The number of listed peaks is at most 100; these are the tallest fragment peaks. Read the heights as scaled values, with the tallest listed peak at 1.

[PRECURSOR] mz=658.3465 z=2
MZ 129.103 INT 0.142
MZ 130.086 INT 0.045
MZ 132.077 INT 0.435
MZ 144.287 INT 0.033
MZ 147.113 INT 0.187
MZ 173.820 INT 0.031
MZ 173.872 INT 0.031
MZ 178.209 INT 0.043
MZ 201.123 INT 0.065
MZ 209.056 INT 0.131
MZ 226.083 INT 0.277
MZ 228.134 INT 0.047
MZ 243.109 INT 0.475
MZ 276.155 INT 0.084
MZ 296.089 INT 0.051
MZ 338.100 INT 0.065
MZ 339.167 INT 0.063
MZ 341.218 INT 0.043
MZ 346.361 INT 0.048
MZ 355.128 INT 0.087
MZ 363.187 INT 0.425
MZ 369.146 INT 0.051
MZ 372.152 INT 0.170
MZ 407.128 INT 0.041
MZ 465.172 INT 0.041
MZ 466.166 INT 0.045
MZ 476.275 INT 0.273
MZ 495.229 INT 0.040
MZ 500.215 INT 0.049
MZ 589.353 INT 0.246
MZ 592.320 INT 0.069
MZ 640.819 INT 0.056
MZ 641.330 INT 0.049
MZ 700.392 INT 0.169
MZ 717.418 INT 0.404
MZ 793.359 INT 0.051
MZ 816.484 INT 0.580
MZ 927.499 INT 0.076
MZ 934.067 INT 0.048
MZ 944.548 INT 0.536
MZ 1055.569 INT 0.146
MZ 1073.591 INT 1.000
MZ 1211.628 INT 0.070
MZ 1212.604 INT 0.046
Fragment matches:
147.113	y1 +K
276.155	y2 +E
363.187	y3 +S
476.275	y4 +L
589.353	y5 +L
717.418	y6 +Q
816.484	y7 +V
944.548	y8 +Q
1073.591	y9 +E
243.109	b2 +NQ
372.152	b3 +E
500.215	b4 +Q
129.103	y1-H2O
130.086	y1-NH3
700.392	y6-NH3
927.499	y8-NH3
1055.569	y9-H2O
592.320	y10-H2O^2
226.083	b2-NH3
355.128	b3-NH3
201.123	internal-LS
228.134	internal-QV
341.218	internal-VQL
Peptide: NQEQVQLLSEK - 99%
Modifications: none
Precursor error: +0.4 ppm
Cleavages seen: 9 of 10
Order not fixed by the main ion series: N1-Q2

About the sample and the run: Species in the dataset: Spodoptera frugiperda and Trichoplusia ni. Sample details: strain: High Five; material: cells; extract: tryptic peptides, high pH reversed-phase prefractionated; method: MaxQuant Andromeda peak list, HCD FTMS. The sample was digested using trypsin. Where isotope peaks gave a fragment's charge, it was converted to its singly charged m/z.